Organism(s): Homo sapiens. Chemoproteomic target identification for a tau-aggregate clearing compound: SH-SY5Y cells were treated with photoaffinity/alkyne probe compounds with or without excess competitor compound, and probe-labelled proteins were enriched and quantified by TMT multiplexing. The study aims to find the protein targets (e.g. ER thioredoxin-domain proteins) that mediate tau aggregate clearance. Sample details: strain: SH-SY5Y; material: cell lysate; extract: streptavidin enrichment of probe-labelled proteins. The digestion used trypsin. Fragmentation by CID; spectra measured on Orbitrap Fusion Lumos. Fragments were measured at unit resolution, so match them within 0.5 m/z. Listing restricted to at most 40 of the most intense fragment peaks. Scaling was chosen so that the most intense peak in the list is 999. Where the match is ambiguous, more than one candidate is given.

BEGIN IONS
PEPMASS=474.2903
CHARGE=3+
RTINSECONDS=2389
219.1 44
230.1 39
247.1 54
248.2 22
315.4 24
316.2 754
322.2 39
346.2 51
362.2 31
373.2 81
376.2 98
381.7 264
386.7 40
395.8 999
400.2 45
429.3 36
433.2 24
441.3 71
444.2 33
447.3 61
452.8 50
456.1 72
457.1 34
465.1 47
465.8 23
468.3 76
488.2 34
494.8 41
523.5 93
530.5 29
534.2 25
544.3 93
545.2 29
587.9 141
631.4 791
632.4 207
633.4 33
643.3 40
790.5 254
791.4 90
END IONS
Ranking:
* VFDAK[TMT6plex]PSAK[TMT6plex], firm
Modifications: a TMT 6/10/11-plex tag on K5 and a TMT 6/10/11-plex tag on K9
Molecular formula: C60[13C]8H111N13[15N]2O17
Calculated mass: 1419.8491 Da
Explained intensity: 75%
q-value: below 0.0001
Protein match: Heterogeneous nuclear ribonucleoprotein L-like (HNRNPLL, Q8WVV9)
Position in protein: 487-495
Protein's organism: Homo sapiens
Annotation:
| m/z | ion |
|---|---|
| 376.2 | y1 |
| 447.3 | y2 |
| 534.2 | y3 |
| 631.4 | y4 |
| 316.2 | y4²⁺ |
| 494.8 | y5²⁺ |
| 530.5 | y6²⁺ |
| 587.9 | y7²⁺ |
| 247.1 | b2 |
| 362.2 | b3 |
| 433.2 | b4 |
| 790.5 | b5 |
| 395.8 | b5²⁺ |
| 523.5 | b8²⁺ |
| 219.1 | a2 |
| 632.4 | y4 M+1 |
| 791.4 | b5 M+1 |